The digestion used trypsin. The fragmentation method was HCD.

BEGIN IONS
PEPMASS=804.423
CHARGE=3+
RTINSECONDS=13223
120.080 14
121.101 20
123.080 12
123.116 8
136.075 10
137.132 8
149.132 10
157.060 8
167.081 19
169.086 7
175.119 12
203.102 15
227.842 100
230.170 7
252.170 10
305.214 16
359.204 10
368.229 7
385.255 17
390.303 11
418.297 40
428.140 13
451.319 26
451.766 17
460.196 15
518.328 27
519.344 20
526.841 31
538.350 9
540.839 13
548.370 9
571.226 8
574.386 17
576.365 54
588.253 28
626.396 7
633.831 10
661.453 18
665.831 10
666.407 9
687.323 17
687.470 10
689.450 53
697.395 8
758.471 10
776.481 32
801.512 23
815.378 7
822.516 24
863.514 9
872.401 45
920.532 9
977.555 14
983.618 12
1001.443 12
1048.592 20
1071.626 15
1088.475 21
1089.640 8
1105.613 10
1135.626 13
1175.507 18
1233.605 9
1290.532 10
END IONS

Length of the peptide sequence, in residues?
Residues: 18.

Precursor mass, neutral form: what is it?
Neutral mass = 3 × (m/z − 1.00728) = 2410.247 Da.

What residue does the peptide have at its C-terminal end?
R, arginine.

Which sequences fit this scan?
#1 (+304.21)-LVGLNLS(+79.97)PPM(+15.99)S(+79.97)PVQLPLR	very high, 99%

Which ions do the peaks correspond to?
* 418.297 = b1
* 822.516 = y7
* 801.512 = b5
* 385.255 = y3
* 574.386 = b3
* 305.214 = intact tag
* 1135.626 = y10-98
* 983.618 = b7-98
* 175.119 = y1
* 390.303 = a1
* 687.470 = b4
* 665.831 = y11(2+)
* 633.831 = y11-64(2+)
* 1233.605 = y10
* 368.229 = y3-17
* 626.396 = y5

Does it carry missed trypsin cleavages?
No missed cleavages.

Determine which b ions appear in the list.
b1, b3, b4 and b5.

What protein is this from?
Spindle and centriole-associated protein 1 (SPICE1, Q8N0Z3), residues 754 to 771.

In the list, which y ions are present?
y1, y3, y5, y7, y10 and y11.